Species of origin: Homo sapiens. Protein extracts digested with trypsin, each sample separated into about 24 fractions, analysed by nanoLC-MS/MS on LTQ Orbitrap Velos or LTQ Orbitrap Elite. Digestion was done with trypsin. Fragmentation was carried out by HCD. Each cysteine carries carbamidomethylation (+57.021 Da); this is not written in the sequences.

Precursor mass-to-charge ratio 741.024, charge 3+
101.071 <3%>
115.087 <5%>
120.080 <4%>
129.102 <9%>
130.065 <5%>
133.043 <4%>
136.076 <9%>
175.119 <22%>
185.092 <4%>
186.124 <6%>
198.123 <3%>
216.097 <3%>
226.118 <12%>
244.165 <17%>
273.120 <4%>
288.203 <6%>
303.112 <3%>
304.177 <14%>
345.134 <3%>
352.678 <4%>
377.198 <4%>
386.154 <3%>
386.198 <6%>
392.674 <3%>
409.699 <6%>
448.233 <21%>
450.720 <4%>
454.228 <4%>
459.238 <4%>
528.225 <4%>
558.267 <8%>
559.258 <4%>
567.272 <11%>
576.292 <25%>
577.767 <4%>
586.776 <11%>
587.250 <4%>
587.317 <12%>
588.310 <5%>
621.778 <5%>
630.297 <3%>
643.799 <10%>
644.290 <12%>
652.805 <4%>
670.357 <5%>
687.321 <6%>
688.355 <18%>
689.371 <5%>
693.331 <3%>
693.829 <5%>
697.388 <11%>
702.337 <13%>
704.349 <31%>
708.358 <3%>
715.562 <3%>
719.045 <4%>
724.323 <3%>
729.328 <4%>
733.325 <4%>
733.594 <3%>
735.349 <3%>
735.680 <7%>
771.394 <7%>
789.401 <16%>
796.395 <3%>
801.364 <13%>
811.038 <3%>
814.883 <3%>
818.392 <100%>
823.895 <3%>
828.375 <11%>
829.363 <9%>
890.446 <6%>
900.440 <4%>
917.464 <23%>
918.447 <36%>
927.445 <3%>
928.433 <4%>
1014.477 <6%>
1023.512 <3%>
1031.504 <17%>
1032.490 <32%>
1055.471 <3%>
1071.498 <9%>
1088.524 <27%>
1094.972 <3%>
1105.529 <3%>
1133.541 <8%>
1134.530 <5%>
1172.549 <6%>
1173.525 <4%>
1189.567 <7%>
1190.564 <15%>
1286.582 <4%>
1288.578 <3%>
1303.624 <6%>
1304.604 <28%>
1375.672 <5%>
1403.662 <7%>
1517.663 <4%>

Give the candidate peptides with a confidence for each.
* RFPWTTENTGNVNQQCIR: very high

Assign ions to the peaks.
101.071: immonium Q; 120.080: immonium F; 133.043: immonium C(cam); 175.119: y1; 216.097: internal NT; 273.120: internal NTG; 288.203: y2; 304.177: b2; 352.678: y5^2; 386.198: b6-18^2; 409.699: y6^2; 448.233: y3; 450.720: b7-18^2; 459.238: y7^2; 558.267: b9-18^2; 567.272: b9^2; 576.292: y4; 586.776: b10-18^2; 643.799: b11-18^2; 644.290: b11-17^2; 652.805: b11^2; 687.321: y5-17; 688.355: b5; 693.331: b12-18^2; 693.829: b12-17^2; 702.337: b12^2; 704.349: y5; 735.349: p-17^3; 771.394: b6-18; 789.401: b6; 801.364: y6-17; 814.883: b14-17^2; 818.392: y6; 890.446: a7; 900.440: b7-18; 917.464: y7; 918.447: b7; 1014.477: b8-18; 1031.504: y8; 1032.490: b8; 1071.498: y9-17; 1088.524: y9; 1133.541: b9; 1172.549: b10-18; 1173.525: b10-17; 1189.567: y10; 1190.564: b10; 1286.582: b11-18; 1303.624: y11; 1304.604: b11; 1375.672: a12; 1403.662: b12

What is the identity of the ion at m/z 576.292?
It is y4 at m/z 576.292: the last 4 residues (QCIR), charge 1+.

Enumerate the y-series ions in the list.
y1, y2, y3, y4, y5, y6, y7, y8, y9, y10 and y11.

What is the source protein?
cGMP-specific 3',5'-cyclic phosphodiesterase (PDE5A, O76074), residues 432 to 449.

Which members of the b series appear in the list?
b2, b5, b6, b7, b8, b9, b10, b11 and b12.